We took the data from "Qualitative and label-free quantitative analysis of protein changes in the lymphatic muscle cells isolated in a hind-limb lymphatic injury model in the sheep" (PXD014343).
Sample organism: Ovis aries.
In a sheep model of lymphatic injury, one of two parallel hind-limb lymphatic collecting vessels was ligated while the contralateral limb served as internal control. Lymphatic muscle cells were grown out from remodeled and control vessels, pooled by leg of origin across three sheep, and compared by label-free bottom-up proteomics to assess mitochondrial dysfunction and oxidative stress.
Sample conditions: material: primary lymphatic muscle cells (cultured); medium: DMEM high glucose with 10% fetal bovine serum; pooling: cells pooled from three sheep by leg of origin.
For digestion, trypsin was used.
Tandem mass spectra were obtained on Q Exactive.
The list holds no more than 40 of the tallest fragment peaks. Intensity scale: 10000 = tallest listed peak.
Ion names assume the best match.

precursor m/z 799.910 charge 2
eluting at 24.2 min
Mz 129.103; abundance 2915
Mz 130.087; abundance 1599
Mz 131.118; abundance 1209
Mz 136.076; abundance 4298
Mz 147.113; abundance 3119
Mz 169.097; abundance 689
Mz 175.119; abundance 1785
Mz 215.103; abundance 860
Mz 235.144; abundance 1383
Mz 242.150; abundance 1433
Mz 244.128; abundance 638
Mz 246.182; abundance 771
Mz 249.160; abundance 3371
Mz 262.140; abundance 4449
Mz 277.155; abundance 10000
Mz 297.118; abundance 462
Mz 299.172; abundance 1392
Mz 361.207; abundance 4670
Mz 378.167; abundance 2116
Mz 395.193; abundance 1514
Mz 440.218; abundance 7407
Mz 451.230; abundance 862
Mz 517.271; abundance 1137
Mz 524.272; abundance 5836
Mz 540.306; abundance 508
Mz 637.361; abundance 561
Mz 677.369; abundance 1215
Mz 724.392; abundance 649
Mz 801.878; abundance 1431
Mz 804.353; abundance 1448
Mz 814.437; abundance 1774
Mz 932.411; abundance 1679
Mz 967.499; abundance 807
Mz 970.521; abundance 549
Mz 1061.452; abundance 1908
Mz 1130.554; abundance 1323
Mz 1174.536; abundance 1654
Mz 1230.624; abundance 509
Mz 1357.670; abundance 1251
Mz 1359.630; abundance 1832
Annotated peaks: y1+ +R at 175.119, y7+ at 677.369, y8+ +H at 814.437, y10+ +GV at 970.521, y11+ +C[Carbamidomethyl] at 1130.554, y14+ +GAV at 1357.670, b2+ +LQ at 242.150, b3+ +G at 299.172
Hits:
- LQGAVC[Carbamidomethyl]GVHGGPPPPR | 90%
Modified residues: carbamidomethylation on C6
Calculated mass: 1597.8147 Da
Intensity explained: 13%
Bonds covered: 7 of 15
Measured neutral mass: 1597.805 Da
Residues the ladder does not order: L1-Q2, A4-V5, G7-V8, G10-P15
Apparently also in the isolation window: LQGQLEQGDDAAAER, charge 2, m/z 800.88; its peaks: y5+ at 517.271, y8+ at 804.353, y9+ at 932.411, y10+ at 1061.452, y11+ at 1174.536